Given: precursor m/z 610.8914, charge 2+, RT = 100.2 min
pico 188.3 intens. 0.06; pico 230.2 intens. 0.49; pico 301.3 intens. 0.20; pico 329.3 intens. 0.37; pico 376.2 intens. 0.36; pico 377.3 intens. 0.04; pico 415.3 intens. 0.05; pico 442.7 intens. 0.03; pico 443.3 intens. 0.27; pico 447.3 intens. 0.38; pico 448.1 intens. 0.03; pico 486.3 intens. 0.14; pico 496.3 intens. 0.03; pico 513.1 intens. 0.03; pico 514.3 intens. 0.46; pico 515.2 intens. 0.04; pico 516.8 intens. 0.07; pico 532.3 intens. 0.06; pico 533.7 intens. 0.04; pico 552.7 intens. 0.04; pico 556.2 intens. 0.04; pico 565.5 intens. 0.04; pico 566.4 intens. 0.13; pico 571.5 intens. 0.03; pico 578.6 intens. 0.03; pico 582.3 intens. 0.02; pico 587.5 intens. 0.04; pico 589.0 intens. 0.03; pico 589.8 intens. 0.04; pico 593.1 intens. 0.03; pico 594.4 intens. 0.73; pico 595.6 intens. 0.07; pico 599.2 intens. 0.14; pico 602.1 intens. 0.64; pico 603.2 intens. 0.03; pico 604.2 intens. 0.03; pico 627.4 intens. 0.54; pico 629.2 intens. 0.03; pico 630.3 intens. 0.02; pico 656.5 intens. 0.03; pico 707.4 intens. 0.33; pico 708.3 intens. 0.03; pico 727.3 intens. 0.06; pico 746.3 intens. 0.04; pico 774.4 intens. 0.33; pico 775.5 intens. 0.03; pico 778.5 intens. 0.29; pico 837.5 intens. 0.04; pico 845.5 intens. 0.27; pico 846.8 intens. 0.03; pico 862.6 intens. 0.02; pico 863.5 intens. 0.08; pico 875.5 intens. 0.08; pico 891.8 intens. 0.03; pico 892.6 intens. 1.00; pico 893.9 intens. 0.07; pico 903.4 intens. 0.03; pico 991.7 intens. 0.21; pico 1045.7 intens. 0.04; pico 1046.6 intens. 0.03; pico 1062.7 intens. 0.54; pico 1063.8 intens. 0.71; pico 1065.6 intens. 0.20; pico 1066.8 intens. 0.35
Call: [TMT6plex]-VNALFAK[TMT6plex] (confidence 0.99)
Mods: a TMT 6/10/11-plex tag on the N-terminus and a TMT 6/10/11-plex tag on K7; Monoisotopic mass: 1219.7694 Da; Mass error: -1.0 ppm; Cleavages seen: 6 of 6; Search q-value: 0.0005; From protein: Uncharacterized protein (PAPYR_39, A0ABQ8UW90); Position in protein: 298-304
Fragment ions: 301.3: a1, 329.3: b1, 376.2: y1, 377.3: y1 M+1, 415.3: a2, 443.3: b2, 447.3: y2, 448.1: y2 M+1, 486.3: a3, 496.3: b3-H2O, 514.3: b3, 515.2: b3 M+1, 594.4: y3, 602.1: precursor-H2O++, 627.4: b4, 707.4: y4, 708.3: y4 M+1, 774.4: b5, 775.5: b5 M+1, 778.5: y5, 845.5: b6, 875.5: y6-NH3, 892.6: y6

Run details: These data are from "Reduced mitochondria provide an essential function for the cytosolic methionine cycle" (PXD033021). The sample analysed here came from Paratrimastix pyriformis. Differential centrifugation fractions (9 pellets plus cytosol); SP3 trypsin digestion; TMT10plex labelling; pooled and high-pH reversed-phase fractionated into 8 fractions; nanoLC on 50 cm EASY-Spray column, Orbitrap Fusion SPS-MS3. enzyme=trypsin. These are CID spectra acquired on Orbitrap Fusion. Low-resolution MS/MS; allow 0.5 m/z on fragment masses.